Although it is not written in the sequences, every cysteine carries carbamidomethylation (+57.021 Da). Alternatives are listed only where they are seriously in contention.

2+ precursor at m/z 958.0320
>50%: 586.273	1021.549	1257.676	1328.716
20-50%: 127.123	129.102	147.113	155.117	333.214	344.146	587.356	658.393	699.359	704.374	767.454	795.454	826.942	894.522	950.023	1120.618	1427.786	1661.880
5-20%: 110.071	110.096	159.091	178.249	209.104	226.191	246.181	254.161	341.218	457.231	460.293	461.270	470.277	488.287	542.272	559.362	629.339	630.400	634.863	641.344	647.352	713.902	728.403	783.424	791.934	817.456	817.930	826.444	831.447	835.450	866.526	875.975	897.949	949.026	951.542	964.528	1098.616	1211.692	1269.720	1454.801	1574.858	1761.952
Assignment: [+26.0157]-KVSFVAHVGFLGWQSVK (confidence 0.90)
Mass error: -1.1 ppm; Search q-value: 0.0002; Order not shown by the fragments: none
Peaks accounted for:
- 147.113: y1
- 246.181: y2
- 333.214: y3
- 461.270: y4
- 647.352: y5
- 704.374: y6
- 817.456: y7
- 964.528: y8
- 1021.549: y9
- 1120.618: y10
- 1257.676: y11
- 629.339: y11(2+)
- 1328.716: y12
- 1427.786: y13
- 1574.858: y14
- 1661.880: y15
- 831.447: y15(2+)
- 155.117: b1
- 341.218: b3
- 488.287: b4
- 587.356: b5
- 658.393: b6
- 795.454: b7
- 894.522: b8
- 951.542: b9
- 1098.616: b10
- 1211.692: b11
- 634.863: b12(2+)
- 1454.801: b13
- 791.934: b14(2+)
- 835.450: b15(2+)
- 129.102: y1-H2O
- 470.277: b4-H2O
- 783.424: b14-NH3(2+)
- 826.444: b15-H2O(2+)
- 826.942: b15-NH3(2+)
- 875.975: b16-H2O(2+)
- 127.123: a1
- 226.191: a2
- 460.293: a4
- 559.362: a5
- 630.400: a6
- 767.454: a7
- 866.526: a8
- 949.026: precursor-H2O(2+)
- 209.104: int(AH)
- 110.071: H immonium
- 159.091: W immonium

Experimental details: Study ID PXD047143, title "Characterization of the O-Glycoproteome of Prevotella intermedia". The origin of the sample is Prevotella intermedia ATCC 25611 = DSM 20706. Experimental condition: strain: ATCC 25611. Digestion protease: trypsin. Data were collected on Orbitrap Fusion Lumos.